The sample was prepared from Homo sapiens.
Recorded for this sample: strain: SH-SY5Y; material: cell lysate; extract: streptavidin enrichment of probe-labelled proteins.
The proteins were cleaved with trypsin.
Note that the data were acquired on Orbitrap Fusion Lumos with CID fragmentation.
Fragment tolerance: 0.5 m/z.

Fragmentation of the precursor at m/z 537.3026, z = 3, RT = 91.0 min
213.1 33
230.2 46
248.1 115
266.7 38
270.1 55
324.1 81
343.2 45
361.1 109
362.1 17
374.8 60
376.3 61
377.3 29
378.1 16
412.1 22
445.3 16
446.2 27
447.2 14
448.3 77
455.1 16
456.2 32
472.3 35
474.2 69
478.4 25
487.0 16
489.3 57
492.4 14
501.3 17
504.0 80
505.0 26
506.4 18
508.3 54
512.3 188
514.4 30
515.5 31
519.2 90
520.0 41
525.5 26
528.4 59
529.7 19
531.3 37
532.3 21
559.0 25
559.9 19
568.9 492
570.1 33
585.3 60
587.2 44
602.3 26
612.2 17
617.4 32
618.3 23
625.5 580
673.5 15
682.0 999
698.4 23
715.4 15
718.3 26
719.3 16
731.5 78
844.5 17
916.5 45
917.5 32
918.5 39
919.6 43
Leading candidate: SC(cam)LLLQFTDK(tmt)R (99%)
Chemical formula: C68[13C]4H121N18[15N]O20S
Explained intensity: 62%
Bonds covered: 7 of 10
Precursor neutral mass: 1608.886 Da
Residues the ladder does not order: S1-C2, F7-T8, D9-K10
Annotation:
  248.1 b2+
  324.1 y3++
  361.1 b3+
  362.1 b3+ iso1
  448.3 y5++
  456.2 b4-H2O+
  474.2 b4+
  512.3 y6++
  568.9 y7++
  587.2 b5+
  625.5 y8++
  682.0 y9++
  718.3 b10++